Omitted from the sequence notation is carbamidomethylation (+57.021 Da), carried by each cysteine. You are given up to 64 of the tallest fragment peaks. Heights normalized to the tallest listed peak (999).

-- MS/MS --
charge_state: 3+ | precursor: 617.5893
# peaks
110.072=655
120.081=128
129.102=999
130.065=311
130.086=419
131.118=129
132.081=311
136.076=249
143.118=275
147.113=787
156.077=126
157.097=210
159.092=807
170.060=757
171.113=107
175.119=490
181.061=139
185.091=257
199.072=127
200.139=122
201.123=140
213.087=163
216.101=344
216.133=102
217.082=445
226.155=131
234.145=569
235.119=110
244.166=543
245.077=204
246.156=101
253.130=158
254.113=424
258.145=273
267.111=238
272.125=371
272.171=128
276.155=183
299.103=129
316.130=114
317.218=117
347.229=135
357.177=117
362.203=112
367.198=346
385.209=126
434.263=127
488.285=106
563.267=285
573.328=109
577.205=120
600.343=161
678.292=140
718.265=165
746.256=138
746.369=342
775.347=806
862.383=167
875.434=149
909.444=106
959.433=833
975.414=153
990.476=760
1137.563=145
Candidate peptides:
  WEYM[Oxidation]HEPSPDSAEEK [0.99]
Formula: C80H111N19O30S
Share of listed intensity explained: 38%
Backbone bonds with an ion: 8 of 14
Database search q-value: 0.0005
Observed mass: 1849.746 Da
Stretches of unproven order: W1-E2, Y3-E6, S11-E13
Labelled peaks: y(1) (147.113) | y(2) (276.155) | y(5) (563.267) | y(6) (678.292) | y(7) (775.347) | y(8) (862.383) | y(9) (959.433) | b(2) (316.130) | y(1)-H2O (129.102) | y(1)-NH3 (130.086) | y(2)-H2O (258.145) | internal EYM[Oxidation]H (577.205) | immonium H (110.072) | immonium Y (136.076) | immonium W (159.092)

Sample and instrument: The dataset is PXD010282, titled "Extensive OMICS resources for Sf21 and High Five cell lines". Species listed for the study: Spodoptera frugiperda and Trichoplusia ni. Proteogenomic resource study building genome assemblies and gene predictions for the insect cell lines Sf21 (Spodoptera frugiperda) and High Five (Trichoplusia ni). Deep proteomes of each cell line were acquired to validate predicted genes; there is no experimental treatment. The sample: strain: Sf21; material: cells; extract: tryptic peptides, high pH reversed-phase prefractionated; method: MaxQuant Andromeda peak list, HCD FTMS. Proteins were cut into peptides with trypsin. Note that fragments of known charge are reported as if singly charged.